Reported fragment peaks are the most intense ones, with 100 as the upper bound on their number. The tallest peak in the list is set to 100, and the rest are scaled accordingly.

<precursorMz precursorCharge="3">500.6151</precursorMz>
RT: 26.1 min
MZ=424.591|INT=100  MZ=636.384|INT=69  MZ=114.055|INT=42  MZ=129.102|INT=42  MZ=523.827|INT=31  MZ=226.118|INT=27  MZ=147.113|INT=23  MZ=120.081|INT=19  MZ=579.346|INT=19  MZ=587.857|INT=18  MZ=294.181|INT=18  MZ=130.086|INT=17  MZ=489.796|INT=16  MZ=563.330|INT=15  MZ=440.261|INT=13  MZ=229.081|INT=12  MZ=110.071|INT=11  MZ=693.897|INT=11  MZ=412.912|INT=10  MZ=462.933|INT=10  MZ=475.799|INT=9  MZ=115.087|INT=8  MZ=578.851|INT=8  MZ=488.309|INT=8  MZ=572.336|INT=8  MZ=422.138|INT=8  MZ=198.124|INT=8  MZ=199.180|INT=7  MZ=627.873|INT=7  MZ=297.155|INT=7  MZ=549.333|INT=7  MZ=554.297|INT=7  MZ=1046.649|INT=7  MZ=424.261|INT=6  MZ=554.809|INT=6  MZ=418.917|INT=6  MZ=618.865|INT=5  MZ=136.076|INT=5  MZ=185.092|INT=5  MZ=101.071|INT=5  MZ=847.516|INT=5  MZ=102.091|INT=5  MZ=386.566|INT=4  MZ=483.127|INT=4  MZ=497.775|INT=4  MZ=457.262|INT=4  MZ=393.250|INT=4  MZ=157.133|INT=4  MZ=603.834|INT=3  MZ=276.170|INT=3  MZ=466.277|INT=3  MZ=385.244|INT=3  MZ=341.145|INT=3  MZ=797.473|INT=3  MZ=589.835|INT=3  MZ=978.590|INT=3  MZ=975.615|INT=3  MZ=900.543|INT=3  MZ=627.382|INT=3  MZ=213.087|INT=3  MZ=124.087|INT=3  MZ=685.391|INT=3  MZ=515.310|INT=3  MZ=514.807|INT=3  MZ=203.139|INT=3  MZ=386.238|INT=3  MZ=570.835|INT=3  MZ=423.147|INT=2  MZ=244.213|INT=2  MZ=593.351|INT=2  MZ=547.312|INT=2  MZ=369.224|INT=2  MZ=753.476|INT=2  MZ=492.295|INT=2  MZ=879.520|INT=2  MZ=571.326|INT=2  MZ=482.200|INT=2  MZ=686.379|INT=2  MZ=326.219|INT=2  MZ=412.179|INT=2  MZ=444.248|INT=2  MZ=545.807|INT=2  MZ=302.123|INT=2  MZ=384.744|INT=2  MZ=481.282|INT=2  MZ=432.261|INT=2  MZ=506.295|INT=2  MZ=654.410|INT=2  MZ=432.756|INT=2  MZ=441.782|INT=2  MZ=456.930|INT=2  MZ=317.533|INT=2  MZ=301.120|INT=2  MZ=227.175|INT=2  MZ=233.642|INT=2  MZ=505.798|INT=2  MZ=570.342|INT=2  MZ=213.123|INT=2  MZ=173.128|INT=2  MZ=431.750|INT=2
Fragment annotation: y1 +K (147.113) | y2 +F (294.181) | y3 +V (393.250) | y7 (847.516) | y7 2+ (424.261) | y8 +K (975.615) | y8 2+ (488.309) | y9 +A (1046.649) | y9 2+ (523.827) | y10 2+ +Q (587.857) | y11 2+ +P (636.384) | y11 3+ (424.591) | y12 2+ +D (693.897) | y12 3+ (462.933) | b1 +[+42.0106]-A (114.055) | b2 +D (229.081) | b10 2+ (554.297) | b11 2+ +V (603.834) | y1-H2O (129.102) | y1-NH3 (130.086) | y2-H2O (276.170) | y9-NH3 2+ (515.310) | y10-NH3 2+ (579.346) | y11-NH3 2+ (627.873) | internal DP-CO (185.092) | internal PQ-CO (198.124) | internal DP (213.087) | internal PQ (226.118) | internal PQA (297.155) | internal DPQ (341.145) | imm Q (101.071) | imm F (120.081)
Assignment: [+42.0106]-ADPQAKGRLQVFK [near certain, 99%]
Calculated monoisotopic mass: 1498.8256 Da | Error: -1.4 ppm | Cleavages seen: 9 of 12 | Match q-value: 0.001 | Organism: Diaphorina citri | Stretches of unproven order: G7-Q10

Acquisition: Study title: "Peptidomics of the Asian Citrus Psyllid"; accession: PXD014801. Organism: Diaphorina citri. These peptides were analyzed without prior protease digestion. Mass spectrometer used: Orbitrap Fusion Lumos.